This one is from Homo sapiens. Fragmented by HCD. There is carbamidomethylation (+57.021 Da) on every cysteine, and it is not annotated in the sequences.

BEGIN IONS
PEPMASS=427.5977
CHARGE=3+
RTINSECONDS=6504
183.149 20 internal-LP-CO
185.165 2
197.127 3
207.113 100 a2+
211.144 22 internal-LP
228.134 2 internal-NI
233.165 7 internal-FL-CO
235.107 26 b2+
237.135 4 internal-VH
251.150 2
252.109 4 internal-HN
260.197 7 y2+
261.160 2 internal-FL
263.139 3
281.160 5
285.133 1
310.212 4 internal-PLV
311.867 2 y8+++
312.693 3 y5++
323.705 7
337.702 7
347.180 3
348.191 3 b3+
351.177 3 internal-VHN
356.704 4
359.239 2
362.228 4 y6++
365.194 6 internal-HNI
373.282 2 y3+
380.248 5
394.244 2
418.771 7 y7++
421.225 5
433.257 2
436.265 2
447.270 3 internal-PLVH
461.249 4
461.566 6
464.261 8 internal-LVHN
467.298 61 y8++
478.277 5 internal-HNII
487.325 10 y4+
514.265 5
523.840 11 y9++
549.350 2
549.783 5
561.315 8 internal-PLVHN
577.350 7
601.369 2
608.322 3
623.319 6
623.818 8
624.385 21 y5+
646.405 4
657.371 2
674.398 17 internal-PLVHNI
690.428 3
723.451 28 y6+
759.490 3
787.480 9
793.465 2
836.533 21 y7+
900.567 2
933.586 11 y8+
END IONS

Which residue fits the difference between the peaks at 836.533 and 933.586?
The separation is 97.053, consistent with proline (P) at residue mass 97.053.

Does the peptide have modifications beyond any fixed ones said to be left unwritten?
No reportable modification.

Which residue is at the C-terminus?
Lysine, K.

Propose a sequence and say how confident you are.
  SFLPLVHNIIK: 0.99